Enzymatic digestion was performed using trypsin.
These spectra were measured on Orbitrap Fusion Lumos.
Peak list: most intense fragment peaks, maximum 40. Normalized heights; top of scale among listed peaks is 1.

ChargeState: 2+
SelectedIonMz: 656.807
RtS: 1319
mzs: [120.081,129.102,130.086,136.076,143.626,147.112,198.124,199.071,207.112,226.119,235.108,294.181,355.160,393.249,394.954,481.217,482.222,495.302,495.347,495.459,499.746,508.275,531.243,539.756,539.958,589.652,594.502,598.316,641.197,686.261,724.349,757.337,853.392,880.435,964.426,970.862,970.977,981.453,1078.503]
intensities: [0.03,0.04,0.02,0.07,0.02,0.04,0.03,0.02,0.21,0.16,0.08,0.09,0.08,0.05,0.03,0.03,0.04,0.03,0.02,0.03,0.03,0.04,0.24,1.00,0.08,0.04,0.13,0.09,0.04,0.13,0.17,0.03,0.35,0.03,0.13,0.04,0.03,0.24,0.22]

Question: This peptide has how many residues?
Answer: Its length is 11 residues.

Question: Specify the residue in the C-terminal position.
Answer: Lysine (K).

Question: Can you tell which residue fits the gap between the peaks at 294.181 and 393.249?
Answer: Subtraction gives 99.068, which matches the residue mass of valine (V) (99.068).

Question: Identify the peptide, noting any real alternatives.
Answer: YAPQESEDVFK
Probability: 99%

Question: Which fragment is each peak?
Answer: 539.756 y9²⁺, 853.392 y7, 981.453 y8, 531.243 y9-NH3²⁺, 1078.503 y9, 207.112 a2, 724.349 y6, 226.119 int(PQ), 964.426 y8-NH3, 686.261 int(PQESED), 294.181 y2, 235.108 b2, 355.160 int(PQE), 136.076 Y immonium, 393.249 y3, 482.222 y8-H2O²⁺, 508.275 y4, 147.112 y1, 129.102 y1-H2O, 198.124 int(PQ-CO), 120.081 F immonium, 130.086 y1-NH3

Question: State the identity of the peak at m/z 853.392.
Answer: The ion at m/z 853.392 is y7, corresponding to the last 7 residues (ESEDVFK), charge 1+.

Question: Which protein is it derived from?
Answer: UTP25 NTP hydrolase-like domain-containing protein (SS50377_16751, V6LSG3), residues 232 to 242.

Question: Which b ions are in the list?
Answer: b2.

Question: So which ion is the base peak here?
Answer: The peak at m/z 539.756 is the ion y9²⁺, which here means the last 9 residues (PQESEDVFK), charge 2+.